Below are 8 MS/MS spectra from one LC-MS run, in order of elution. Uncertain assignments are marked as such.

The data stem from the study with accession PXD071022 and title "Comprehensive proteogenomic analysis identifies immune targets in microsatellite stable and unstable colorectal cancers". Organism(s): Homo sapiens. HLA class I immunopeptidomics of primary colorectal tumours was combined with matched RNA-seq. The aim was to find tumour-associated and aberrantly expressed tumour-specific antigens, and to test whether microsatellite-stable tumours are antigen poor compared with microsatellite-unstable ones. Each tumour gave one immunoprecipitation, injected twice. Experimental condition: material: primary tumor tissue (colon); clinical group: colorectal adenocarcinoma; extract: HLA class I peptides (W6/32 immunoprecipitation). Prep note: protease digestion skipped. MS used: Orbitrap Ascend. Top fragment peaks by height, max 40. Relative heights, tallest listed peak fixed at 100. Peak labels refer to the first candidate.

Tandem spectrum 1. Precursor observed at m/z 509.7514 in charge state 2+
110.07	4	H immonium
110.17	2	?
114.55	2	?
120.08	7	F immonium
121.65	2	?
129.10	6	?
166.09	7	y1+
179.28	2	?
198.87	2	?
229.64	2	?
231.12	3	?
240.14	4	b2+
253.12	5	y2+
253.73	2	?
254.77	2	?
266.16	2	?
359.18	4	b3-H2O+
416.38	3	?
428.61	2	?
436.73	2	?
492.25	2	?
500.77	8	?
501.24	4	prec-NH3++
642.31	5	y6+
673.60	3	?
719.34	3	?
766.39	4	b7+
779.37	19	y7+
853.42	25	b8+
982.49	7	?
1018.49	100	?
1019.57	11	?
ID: [Gln->pyro-Glu]-QKHKSSSSF, probability 99%
PTMs: cyclisation to pyroglutamate on the N-terminus; Bond coverage: 4 of 8; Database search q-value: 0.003; Source protein: Mitogen-activated protein kinase kinase kinase kinase 4 (MAP4K4, O95819); Taxon: Homo sapiens

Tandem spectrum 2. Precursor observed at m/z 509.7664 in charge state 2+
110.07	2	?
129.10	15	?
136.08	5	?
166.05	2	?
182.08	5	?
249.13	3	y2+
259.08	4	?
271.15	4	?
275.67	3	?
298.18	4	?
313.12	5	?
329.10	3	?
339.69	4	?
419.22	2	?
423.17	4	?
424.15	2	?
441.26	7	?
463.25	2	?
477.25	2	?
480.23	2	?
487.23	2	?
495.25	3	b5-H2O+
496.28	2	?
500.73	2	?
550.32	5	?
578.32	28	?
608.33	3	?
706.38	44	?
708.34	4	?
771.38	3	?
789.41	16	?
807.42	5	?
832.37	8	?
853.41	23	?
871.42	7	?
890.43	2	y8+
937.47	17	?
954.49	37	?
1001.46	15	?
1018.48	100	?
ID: KASEPKEVM, probability 50% or another sequence or form, probability 50%
Further peaks fit a co-eluting peptide: NRVAHQM[Oxidation]F [z=2] - 271.15: b2+, 313.12: y2+, 441.26: b4+, 578.32: b5+, 706.38: b6+, 853.41: b7+

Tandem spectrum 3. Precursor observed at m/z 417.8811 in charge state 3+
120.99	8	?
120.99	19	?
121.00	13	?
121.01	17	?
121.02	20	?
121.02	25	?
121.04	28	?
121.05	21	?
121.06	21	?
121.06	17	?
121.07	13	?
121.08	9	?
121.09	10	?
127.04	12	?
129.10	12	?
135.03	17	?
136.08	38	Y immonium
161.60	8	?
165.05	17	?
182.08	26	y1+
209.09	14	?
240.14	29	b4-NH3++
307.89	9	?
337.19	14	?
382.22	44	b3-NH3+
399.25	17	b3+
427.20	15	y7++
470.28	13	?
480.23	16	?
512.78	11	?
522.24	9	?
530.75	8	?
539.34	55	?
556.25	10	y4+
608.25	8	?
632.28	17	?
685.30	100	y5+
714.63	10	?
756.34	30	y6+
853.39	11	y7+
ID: RKNPAERMSY, probability 99%
PTMs: none; Bond coverage: 5 of 9; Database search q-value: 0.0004; Source protein: Dual specificity mitogen-activated protein kinase kinase 3 (MAP2K3, P46734); Taxon: Homo sapiens

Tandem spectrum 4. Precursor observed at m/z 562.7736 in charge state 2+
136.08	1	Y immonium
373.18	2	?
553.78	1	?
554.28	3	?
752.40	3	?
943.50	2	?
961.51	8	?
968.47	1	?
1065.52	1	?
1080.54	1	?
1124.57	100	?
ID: YANLHSKEY, probability 60% or another sequence or form, probability 40%
Further peaks fit a co-eluting peptide: RTDIARTEY [z=2] - 373.18: b3+, 752.40: y6+, 943.50: b8+, 968.47: y8+

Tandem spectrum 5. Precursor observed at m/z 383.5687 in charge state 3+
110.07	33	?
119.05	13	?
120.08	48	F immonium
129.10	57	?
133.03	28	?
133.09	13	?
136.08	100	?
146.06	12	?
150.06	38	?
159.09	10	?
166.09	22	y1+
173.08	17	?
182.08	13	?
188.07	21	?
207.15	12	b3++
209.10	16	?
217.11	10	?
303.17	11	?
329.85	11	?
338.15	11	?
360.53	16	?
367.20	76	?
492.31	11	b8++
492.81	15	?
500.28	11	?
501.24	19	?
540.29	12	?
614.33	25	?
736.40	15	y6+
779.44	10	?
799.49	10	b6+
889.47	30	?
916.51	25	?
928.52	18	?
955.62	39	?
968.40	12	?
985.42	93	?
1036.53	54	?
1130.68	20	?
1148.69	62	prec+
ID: RKKTERLAF, probability 90%
PTMs: none; Bond coverage: 3 of 8; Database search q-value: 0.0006; Source protein: Constitutive coactivator of PPAR-gamma-like protein 1 (FAM120A, Q9NZB2); Taxon: Homo sapiens

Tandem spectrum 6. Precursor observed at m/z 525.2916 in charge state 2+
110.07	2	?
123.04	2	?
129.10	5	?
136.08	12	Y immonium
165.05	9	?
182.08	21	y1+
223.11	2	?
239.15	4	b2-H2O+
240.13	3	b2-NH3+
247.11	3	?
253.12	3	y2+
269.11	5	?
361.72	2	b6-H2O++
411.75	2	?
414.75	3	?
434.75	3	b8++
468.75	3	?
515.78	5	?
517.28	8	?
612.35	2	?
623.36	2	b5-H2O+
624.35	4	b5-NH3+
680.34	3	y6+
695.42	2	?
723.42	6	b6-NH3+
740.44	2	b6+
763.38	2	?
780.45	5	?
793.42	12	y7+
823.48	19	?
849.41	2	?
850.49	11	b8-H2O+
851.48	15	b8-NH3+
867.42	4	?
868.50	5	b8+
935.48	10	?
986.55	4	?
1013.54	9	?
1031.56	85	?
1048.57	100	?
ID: QKLRDVGAY, probability 99%
PTMs: none; Bond coverage: 5 of 8; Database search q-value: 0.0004; Source protein: Plectin (PLEC, Q15149); Taxon: Homo sapiens

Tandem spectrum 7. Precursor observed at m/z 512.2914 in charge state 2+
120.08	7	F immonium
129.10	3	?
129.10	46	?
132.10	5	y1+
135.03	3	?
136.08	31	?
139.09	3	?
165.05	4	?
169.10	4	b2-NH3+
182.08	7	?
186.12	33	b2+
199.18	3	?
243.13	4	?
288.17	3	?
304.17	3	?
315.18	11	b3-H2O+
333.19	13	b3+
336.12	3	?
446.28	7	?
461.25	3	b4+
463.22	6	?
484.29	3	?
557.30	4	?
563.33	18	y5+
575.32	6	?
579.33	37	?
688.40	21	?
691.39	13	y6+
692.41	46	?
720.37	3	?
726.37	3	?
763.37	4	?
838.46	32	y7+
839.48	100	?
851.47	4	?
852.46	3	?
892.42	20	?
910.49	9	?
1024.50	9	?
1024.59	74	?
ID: GKFQGFARL, probability 99%
PTMs: none; Bond coverage: 4 of 8; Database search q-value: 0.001; Source protein: YTH domain-containing protein 1 (YTHDC1, Q96MU7); Taxon: Homo sapiens

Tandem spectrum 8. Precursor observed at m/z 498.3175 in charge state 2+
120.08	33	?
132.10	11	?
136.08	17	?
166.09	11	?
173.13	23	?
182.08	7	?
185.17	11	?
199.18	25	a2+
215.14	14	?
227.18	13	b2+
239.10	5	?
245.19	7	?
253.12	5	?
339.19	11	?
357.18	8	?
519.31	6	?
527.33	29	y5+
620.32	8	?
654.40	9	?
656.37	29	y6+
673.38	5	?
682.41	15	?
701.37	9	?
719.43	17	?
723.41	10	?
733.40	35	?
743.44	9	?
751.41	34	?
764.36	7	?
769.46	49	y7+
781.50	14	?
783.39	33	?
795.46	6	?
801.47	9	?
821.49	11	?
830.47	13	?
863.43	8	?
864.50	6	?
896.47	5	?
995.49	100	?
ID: LLLEGPVRV, probability 85% or another sequence or form, probability 15%
PTMs: none; Bond coverage: 3 of 8; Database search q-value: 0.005; Source protein: Pleckstrin homology domain-containing family G member 6 (PLEKHG6, Q3KR16); Taxon: Homo sapiens